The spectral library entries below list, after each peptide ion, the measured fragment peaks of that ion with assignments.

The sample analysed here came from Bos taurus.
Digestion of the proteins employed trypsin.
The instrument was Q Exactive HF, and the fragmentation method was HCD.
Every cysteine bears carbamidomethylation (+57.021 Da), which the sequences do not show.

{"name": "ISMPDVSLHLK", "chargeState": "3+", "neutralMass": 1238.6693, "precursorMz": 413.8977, "peakList": [[110.0716, 9, "H immonium"], [120.0811, 19], [129.1015, 5, "y1-H2O"], [130.0647, 2], [130.0853, 2, "y1-NH3"], [132.0802, 2], [143.0708, 2], [143.0820, 16], [147.1124, 6, "y1"], [159.0590, 15], [159.0922, 13], [170.0598, 6], [173.1289, 7, "a2"], [175.1187, 17], [183.1134, 2, "b2-H2O"], [183.1489, 2], [185.0927, 5], [187.0873, 13], [187.1070, 2], [191.0850, 16], [191.1185, 3], [197.1084, 2], [201.1241, 8, "b2"], [202.0838, 3], [203.1235, 2], [207.1126, 2], [211.1453, 2], [212.0668, 3], [213.0516, 3], [213.0868, 17], [219.0823, 3], [219.1514, 4], [223.1575, 3], [225.1051, 2], [227.4976, 4], [228.1473, 5], [230.0775, 71], [235.1094, 3], [245.1304, 9], [247.1455, 2], [251.1526, 6], [258.1620, 4], [260.1985, 6, "y2"], [261.1588, 3], [262.1515, 7], [272.1723, 3], [273.1097, 3], [284.1633, 2], [286.1563, 2], [288.1341, 2], [290.1329, 53], [292.1293, 3], [312.1554, 3], [314.1551, 2, "b3-H2O"], [315.1646, 5], [318.1259, 15], [325.1663, 3], [327.1614, 2], [338.1812, 4], [339.1725, 6], [343.1611, 14], [352.6727, 2], [360.1532, 2], [375.2266, 3], [389.5380, 3], [391.2108, 3], [392.1915, 6], [397.2577, 7, "y3"], [409.2191, 28], [445.7629, 2, "y8-H2O++"], [451.2650, 4], [454.7639, 22, "y8++"], [472.2672, 2], [490.2797, 2], [491.2654, 4], [494.2642, 2], [508.2870, 100], [512.2734, 2], [515.3071, 2], [538.2729, 3], [552.2773, 4], [587.2991, 5], [588.2986, 6], [597.3698, 15, "y5"], [609.3180, 4], [621.3373, 4], [631.3129, 2], [649.3275, 8], [650.3389, 4], [665.3601, 3], [677.3398, 2], [680.3536, 3], [694.3659, 47], [696.4498, 11, "y6"], [697.4440, 4], [704.3527, 3], [762.4108, 4], [805.4971, 3], [811.4671, 16, "y7"], [908.5202, 17, "y8"]]}
Confidence in the match: 99%

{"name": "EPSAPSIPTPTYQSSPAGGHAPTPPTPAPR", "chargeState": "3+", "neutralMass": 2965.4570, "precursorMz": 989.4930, "peakList": [[110.0047, 4], [127.0115, 4], [127.0675, 5], [157.0958, 8, "internal PS-CO"], [167.0811, 11, "internal PS-H2O"], [171.1123, 4], [175.1177, 6, "y1"], [181.0965, 6], [185.0919, 16, "internal PS"], [199.1069, 13, "a2"], [209.0932, 9, "b2-H2O"], [227.4958, 10], [238.1199, 6, "internal PSA-H2O"], [252.1090, 7, "internal GGH"], [256.1299, 6, "internal PSA"], [268.1285, 8], [270.1810, 8], [272.1714, 6, "y2"], [278.1136, 21], [280.1650, 16, "internal PSI-H2O"], [296.1239, 29, "b3-H2O"], [298.1745, 8, "internal PSI"], [314.1317, 5, "b3"], [321.1552, 12], [325.1480, 5], [339.1670, 12], [349.1502, 16], [367.1602, 45, "b4-H2O"], [385.1710, 12, "b4"], [397.2074, 4, "internal PTPT"], [427.2164, 5], [440.2600, 9, "y4"], [453.2317, 4], [464.2107, 4, "b5-H2O"], [490.2312, 9, "internal PTYQ"], [523.2477, 4], [533.2325, 24], [542.2512, 4], [551.2465, 12, "b6-H2O"], [646.3147, 12], [654.3408, 9, "a7"], [664.3236, 15, "b7-H2O"], [682.3409, 12, "b7"], [688.3223, 6], [696.3521, 5], [712.3727, 10, "y15++"], [735.4121, 36, "y7"], [737.3806, 6], [738.3700, 11], [753.3956, 6], [799.4058, 5, "y17++"], [844.3842, 7], [860.9724, 7], [861.4533, 4], [862.4048, 7], [863.9367, 5], [884.4328, 7], [918.4327, 8], [933.5144, 60, "y9"], [944.9562, 9, "y19++"], [945.4636, 14, "y19++ M+1"], [961.4753, 9], [971.4479, 8], [972.4337, 14], [980.9919, 7], [981.4713, 6], [1004.5520, 24, "y10"], [1035.0107, 8, "y21-H2O++"], [1044.0210, 52, "y21++"], [1083.4851, 4], [1094.5391, 9, "y22++"], [1095.0254, 9], [1099.5370, 5], [1100.0408, 8], [1121.5448, 7], [1134.0647, 8, "y23-H2O++"], [1134.5613, 17, "y23-NH3++"], [1141.5984, 7, "y11"], [1143.0665, 100, "y23++"], [1154.5101, 5], [1155.5330, 5], [1198.6180, 6, "y12"], [1199.6173, 10, "y24++"], [1243.1249, 4, "y25++"], [1255.6443, 8, "y13"], [1281.5852, 9], [1283.1383, 4, "y26-NH3++"], [1291.6593, 24, "y26++"], [1293.1326, 11], [1326.6326, 4], [1327.6616, 4], [1352.6255, 17, "b13-NH3"], [1423.7435, 35, "y15"], [1510.7698, 14, "y16"], [1550.7151, 6], [1597.8226, 16, "y17"], [1599.7957, 4], [1725.8733, 10, "y18"], [1726.8510, 8], [1888.9128, 5, "y19"]]}
Confidence in the match: 99%